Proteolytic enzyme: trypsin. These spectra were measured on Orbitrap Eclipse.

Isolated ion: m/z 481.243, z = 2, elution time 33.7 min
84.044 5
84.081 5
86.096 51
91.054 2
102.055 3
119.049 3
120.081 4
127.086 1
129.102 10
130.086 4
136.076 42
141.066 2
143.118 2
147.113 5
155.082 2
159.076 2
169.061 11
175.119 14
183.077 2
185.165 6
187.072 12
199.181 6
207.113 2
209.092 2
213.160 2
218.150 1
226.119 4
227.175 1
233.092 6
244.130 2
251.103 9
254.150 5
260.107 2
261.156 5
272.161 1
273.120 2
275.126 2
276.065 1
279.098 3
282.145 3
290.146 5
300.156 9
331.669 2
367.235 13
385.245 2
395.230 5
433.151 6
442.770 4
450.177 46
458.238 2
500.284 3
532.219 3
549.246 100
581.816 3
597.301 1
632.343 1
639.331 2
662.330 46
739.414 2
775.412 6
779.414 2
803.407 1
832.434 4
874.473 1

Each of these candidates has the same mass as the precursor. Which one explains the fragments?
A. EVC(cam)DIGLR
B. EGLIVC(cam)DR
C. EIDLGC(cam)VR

It is B, EGLIVC(cam)DR.

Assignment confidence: confident, 99%
Assignments:
549.246  y_4
86.096  immonium L/I
662.330  y_5
450.177  y_3
175.119  y_1
187.072  b_2
169.061  b_2-H2O
300.156  b_3
199.181  int(LI-CO)
433.151  y_3-NH3
775.412  y_6
185.165  int(IV-CO)
84.044  immonium E-H2O
290.146  y_2
395.230  b_4-H2O
832.434  y_7
282.145  b_3-H2O
102.055  a_1
532.219  y_4-NH3
331.669  y_5²⁺
159.076  a_2
213.160  int(IV)
275.126  y_4²⁺
260.107  int(VC(cam))
273.120  y_2-NH3
272.161  a_3
227.175  int(LI)
276.065  int(C(cam)D)